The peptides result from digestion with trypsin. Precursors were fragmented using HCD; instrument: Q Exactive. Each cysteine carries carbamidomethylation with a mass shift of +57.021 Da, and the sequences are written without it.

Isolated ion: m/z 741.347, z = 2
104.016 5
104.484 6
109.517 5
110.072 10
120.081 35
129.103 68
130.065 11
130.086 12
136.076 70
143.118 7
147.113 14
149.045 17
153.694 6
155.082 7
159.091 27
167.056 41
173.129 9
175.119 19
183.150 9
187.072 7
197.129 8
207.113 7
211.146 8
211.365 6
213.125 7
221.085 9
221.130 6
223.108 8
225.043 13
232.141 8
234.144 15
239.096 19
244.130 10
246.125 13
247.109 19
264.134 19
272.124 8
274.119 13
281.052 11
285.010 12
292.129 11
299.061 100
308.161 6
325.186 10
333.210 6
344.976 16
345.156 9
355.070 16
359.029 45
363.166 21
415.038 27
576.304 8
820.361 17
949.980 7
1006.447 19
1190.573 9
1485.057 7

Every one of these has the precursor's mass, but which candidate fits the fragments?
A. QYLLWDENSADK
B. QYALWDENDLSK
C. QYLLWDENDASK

Choice B (QYALWDENDLSK). Count the b and y ions that match: 3 for A, 8 for B and 4 for C.

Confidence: firm
Explained peaks: 129.10 [y1-H2O]; 130.09 [y1-NH3]; 136.08 [Imm-Y]; 147.11 [y1]; 159.09 [Imm-W]; 234.14 [y2]; 264.13 [a2]; 274.12 [b2-H2O]; 292.13 [b2]; 345.16 [b3-H2O]; 363.17 [b3]; 576.30 [y5]; 820.36 [y7]; 1006.45 [y8]; 1190.57 [y10]